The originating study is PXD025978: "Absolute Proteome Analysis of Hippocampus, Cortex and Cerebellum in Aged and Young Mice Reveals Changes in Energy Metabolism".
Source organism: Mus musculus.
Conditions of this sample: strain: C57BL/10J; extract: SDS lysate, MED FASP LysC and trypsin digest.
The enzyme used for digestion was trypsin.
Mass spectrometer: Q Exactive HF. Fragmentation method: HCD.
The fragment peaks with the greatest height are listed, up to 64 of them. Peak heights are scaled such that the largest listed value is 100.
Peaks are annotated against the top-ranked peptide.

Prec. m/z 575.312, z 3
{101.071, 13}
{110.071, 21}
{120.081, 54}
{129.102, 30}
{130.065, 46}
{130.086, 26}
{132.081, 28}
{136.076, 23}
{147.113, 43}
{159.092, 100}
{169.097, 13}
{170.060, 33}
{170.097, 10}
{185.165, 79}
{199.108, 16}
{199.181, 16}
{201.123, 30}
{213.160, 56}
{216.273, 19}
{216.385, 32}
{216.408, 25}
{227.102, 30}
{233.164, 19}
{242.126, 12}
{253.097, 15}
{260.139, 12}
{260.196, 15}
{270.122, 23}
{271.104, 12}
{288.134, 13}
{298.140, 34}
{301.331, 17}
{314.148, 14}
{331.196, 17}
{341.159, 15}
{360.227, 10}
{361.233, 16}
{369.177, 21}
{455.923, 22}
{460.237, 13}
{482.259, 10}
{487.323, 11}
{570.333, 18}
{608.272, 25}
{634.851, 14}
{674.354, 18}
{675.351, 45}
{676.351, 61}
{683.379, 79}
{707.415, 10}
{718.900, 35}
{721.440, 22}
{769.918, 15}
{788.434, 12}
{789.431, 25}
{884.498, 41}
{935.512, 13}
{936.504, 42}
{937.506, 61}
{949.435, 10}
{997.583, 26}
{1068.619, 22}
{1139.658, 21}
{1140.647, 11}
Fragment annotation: 147.113 [y1], 260.196 [y2], 721.440 [y6], 884.498 [y7], 997.583 [y8], 1068.619 [y9], 1139.658 [y10], 570.333 [y10^2+], 634.851 [y11^2+], 683.379 [y12^2+], 455.923 [y12^3+], 718.900 [y13^2+], 288.134 [b2], 129.102 [y1-H2O], 130.086 [y1-NH3], 270.122 [b2-H2O], 341.159 [b3-H2O], 260.139 [a2], 298.140 [int APE], 369.177 [int APEA], 482.259 [int PEAAL], 120.081 [Imm-F], 136.076 [Imm-Y], 159.092 [Imm-W]
Match: WTAPEAALYGRFTIK
ID confidence: 99%
Other contenders: none
Formula: C82H122N20O21 | Calculated mass: 1722.9093 Da | Backbone bonds with an ion: 10 of 14 | Order taken from the database: W1-T2, G10-T13